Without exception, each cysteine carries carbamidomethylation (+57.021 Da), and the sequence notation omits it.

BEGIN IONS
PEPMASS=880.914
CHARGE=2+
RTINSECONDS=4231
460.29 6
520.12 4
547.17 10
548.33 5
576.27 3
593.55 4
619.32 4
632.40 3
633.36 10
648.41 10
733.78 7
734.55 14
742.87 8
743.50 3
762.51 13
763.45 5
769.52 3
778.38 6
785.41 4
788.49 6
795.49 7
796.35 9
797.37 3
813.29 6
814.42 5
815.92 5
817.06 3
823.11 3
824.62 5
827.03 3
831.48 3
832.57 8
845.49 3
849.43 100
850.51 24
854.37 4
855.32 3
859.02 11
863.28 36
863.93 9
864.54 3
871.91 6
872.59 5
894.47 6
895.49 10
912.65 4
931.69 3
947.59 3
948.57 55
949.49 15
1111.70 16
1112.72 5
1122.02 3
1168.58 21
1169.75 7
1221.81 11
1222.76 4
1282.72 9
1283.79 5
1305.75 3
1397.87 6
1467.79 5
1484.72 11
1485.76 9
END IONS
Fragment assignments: 460.29 (y4) | 648.41 (y6 +TS) | 762.51 (y7 +N) | 849.43 (y8 +S) | 948.57 (y9 +V) | 1111.70 (y10 +Y) | 1168.58 (y11 +G) | 1282.72 (y12 +N) | 1484.72 (y14 +SD) | 742.87 (y14^2) | 824.62 (y15^2 +Y) | 813.29 (b7) | 831.48 (y8-18) | 1467.79 (y14-17) | 576.27 (b5-17) | 632.40 (b6-18) | 633.36 (b6-17) | 795.49 (b7-18) | 796.35 (b7-17) | 894.47 (b8-18) | 895.49 (b8-17) | 785.41 (a7) | 547.17 (y5 or y10-18^2) | 763.45 (y7 isotope) | 797.37 (b7-17 isotope) | 850.51 (y8 isotope) | 949.49 (y9 isotope) | 1112.72 (y10 isotope) | 1169.75 (y11 isotope) | 1283.79 (y12 isotope) | 1485.76 (y14 isotope)
Interpretation: LYSDNGYVSNTSGFTK[+8.0142] - very strong
Modified residues: a heavy SILAC label on K16
Calculated monoisotopic mass: 1759.8144 Da
Intensity explained: 67%
Protein: Acetyltransferase, GNAT family protein (NWMN_1933, A0A0H3KHU0)
Protein positions: 133-148
Species: Staphylococcus aureus

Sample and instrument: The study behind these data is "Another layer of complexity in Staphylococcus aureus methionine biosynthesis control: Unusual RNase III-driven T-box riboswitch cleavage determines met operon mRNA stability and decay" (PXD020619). The analysed material came from Staphylococcus aureus subsp. aureus str. Newman. Enzyme used for proteolysis: trypsin. Fragmentation mode: CID. Fragment masses are of low resolution, good to about 0.5 m/z.